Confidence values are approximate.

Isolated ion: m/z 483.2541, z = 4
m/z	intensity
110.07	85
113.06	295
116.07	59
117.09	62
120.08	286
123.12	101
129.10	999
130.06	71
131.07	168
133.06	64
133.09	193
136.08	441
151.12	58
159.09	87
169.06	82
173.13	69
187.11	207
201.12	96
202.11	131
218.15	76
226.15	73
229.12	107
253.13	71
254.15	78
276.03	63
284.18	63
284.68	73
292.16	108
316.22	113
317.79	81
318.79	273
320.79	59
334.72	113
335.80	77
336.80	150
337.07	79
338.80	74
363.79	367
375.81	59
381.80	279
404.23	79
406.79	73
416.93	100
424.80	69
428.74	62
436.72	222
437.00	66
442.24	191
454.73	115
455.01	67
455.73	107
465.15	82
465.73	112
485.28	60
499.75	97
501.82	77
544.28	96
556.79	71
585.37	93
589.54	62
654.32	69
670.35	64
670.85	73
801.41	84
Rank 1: EGIYKVEIDTKSYWKA (very likely, 90%)
Modifications: none; Molecular formula: C90H136N20O27; Precursor mass error: -0.6 ppm; Cleavages seen: 7 of 15; Species: Homo sapiens; Measured neutral mass: 1928.987 Da; Residues whose order the peaks leave open: E1-I3, Y4-K5, V6-I8, T10-K11, S12-Y13, K15-A16
Peaks accounted for:
110.07	85	?
113.06	295	?
116.07	59	?
117.09	62	?
120.08	286	?
123.12	101	?
129.10	999	?
130.06	71	?
131.07	168	?
133.06	64	?
133.09	193	?
136.08	441	immonium Y
151.12	58	?
159.09	87	immonium W
169.06	82	b2-H2O
173.13	69	?
187.11	207	?
201.12	96	y2-NH3
202.11	131	?
218.15	76	y2
226.15	73	?
229.12	107	?
253.13	71	?
254.15	78	?
276.03	63	?
284.18	63	?
284.68	73	?
292.16	108	?
316.22	113	?
317.79	81	?
318.79	273	?
320.79	59	?
334.72	113	?
335.80	77	?
336.80	150	?
337.07	79	?
338.80	74	?
363.79	367	?
375.81	59	?
381.80	279	?
404.23	79	y3
406.79	73	?
416.93	100	?
424.80	69	?
428.74	62	?
436.72	222	?
437.00	66	?
442.24	191	y7++
454.73	115	?
455.01	67	?
455.73	107	?
465.15	82	?
465.73	112	?
485.28	60	?
499.75	97	y8++
501.82	77	?
544.28	96	y13+++
556.79	71	?
585.37	93	?
589.54	62	?
654.32	69	y5
670.35	64	y11++
670.85	73	y11++ 13C
801.41	84	b7-H2O

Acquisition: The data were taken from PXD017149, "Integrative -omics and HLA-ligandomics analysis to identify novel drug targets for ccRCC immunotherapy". The sample under study is from Homo sapiens. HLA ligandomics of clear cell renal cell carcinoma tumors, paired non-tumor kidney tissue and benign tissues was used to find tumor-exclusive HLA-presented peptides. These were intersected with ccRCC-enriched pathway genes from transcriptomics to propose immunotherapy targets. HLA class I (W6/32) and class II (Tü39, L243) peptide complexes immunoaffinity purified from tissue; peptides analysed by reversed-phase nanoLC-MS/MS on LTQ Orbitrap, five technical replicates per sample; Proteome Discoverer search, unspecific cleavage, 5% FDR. Conditions of this sample: material: tumor tissue; clinical group: clear cell renal cell carcinoma; extract: HLA class II peptides (Tü39 and L243 immunoprecipitation). The peptides were analyzed without enzymatic digestion. Precursors were fragmented using HCD; instrument: LTQ Orbitrap.